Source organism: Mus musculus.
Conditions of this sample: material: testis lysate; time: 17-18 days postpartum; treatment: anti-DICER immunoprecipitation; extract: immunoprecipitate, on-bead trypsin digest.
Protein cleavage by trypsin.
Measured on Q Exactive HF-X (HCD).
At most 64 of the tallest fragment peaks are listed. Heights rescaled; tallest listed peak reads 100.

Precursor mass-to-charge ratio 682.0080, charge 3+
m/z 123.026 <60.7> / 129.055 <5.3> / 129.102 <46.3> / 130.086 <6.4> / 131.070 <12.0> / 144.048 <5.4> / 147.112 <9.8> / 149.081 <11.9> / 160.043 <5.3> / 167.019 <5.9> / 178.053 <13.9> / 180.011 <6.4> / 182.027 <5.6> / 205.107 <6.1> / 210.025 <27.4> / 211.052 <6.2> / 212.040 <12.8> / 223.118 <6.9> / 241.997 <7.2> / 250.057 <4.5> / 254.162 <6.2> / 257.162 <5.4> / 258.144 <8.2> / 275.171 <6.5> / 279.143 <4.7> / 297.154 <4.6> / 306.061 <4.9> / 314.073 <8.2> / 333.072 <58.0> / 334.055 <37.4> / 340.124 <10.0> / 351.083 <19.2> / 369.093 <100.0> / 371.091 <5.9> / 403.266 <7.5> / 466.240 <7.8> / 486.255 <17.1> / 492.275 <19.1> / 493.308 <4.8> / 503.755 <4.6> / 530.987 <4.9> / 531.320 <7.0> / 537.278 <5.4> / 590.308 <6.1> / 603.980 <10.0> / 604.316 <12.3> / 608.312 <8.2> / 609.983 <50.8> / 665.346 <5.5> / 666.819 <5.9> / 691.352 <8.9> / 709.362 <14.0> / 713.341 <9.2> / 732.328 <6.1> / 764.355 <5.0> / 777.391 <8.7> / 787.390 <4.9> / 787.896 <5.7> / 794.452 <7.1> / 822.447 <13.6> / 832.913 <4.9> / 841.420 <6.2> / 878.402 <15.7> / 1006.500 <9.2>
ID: TDPRPDAATIKNDMDKQK
Probability: 90%
Alternative assignments: none found
Chemical formula: C84H142N26O31S; Theoretical neutral mass: 2043.0055 Da; Precursor error: -1.6 ppm; Cleavages seen: 8 of 17; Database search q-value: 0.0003; Protein: Tripeptidyl-peptidase 2 (Tpp2, Q64514); Protein positions: 1113-1130
What each peak is: 609.983: y(16)+++; 129.102: y(1)-H2O; 878.402: y(7); 147.112: y(1); 1006.500: y(8); 258.144: y(2)-NH3; 403.266: y(3); 275.171: y(2); 130.086: y(1)-NH3; 787.896: y(14)++; 257.162: y(2)-H2O; 764.355: y(6); 503.755: y(8)++